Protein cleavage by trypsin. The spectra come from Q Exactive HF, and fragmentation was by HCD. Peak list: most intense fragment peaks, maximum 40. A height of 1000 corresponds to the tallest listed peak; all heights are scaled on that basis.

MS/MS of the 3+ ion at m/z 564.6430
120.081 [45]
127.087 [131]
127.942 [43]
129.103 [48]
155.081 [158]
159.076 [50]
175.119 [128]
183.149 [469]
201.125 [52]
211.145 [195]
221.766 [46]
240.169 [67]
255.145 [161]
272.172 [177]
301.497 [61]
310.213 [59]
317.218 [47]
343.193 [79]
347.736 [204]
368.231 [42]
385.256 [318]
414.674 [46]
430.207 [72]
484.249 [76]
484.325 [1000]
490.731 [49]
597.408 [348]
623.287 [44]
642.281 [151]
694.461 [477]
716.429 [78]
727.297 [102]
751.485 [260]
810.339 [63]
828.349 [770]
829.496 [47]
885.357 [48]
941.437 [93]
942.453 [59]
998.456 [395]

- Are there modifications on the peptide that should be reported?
  No, there is none to report.

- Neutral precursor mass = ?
  1690.907 Da. Working: subtract the proton mass 1.00728 from the m/z, then multiply by 3.

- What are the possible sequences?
  TGDRPDADLGPIVLPR, high

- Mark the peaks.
  175.119 = y1; 272.172 = y2; 385.256 = y3; 484.325 = y4; 597.408 = y5; 694.461 = y6; 347.736 = y6(2+); 751.485 = y7; 159.076 = b2; 430.207 = b4; 642.281 = b6; 828.349 = b8; 414.674 = b8(2+); 941.437 = b9; 998.456 = b10; 255.145 = y2-NH3; 368.231 = y3-NH3; 810.339 = b8-H2O; 490.731 = b10-H2O(2+); 127.087 = int GP-CO; 155.081 = int GP; 183.149 = int PI-CO; 211.145 = int PI; 310.213 = int PIV

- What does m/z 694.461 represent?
  m/z 694.461, ion y6, the last 6 residues (PIVLPR), charge 1+.